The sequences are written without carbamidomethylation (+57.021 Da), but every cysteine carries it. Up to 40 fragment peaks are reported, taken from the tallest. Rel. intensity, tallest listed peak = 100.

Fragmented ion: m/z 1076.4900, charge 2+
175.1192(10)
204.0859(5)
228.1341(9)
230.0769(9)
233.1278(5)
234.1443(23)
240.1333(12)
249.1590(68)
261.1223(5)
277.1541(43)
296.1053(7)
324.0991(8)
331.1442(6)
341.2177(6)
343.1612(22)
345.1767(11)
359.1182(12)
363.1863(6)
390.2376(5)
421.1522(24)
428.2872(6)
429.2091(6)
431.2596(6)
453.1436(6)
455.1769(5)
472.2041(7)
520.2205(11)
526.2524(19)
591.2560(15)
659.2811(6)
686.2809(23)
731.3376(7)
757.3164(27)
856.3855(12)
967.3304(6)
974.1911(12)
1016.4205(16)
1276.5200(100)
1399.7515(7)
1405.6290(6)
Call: YILNDEKPYCVACYESK
Confidence: 0.99
PTMs: only the fixed ones | Chemical formula: C95H142N22O31S2 | Error: +0.1 ppm | Explained intensity: 85% | Backbone bonds with an ion: 10 of 16 | Precursor neutral mass: 2150.965 Da
Ion assignments:
- internal LN, 228.1341
- internal ND, 230.0769
- internal PY-CO, 233.1278
- y2, 234.1443
- a2, 249.1590
- internal PY, 261.1223
- b2, 277.1541
- internal YC-CO, 296.1053
- internal YC, 324.0991
- internal CVA, 331.1442
- internal ILN, 341.2177
- internal LND, 343.1612
- y3-H2O, 345.1767
- internal NDE, 359.1182
- y3, 363.1863
- b3, 390.2376
- internal PYC, 421.1522
- internal CYE, 453.1436
- internal LNDE, 472.2041
- internal PYCV, 520.2205
- y4, 526.2524
- internal PYCVA, 591.2560
- y5, 686.2809
- y6, 757.3164
- y7, 856.3855
- y8, 1016.4205
- y10, 1276.5200

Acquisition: The sample material stems from Schistosoma mansoni. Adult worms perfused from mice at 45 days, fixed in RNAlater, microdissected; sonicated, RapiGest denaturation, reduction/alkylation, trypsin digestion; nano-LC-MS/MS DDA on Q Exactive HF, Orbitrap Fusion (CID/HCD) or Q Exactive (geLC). Conditions of this sample: material: male posterior third (back end); time: adult, 45 days after mouse infection; sex: male. The protease used was trypsin.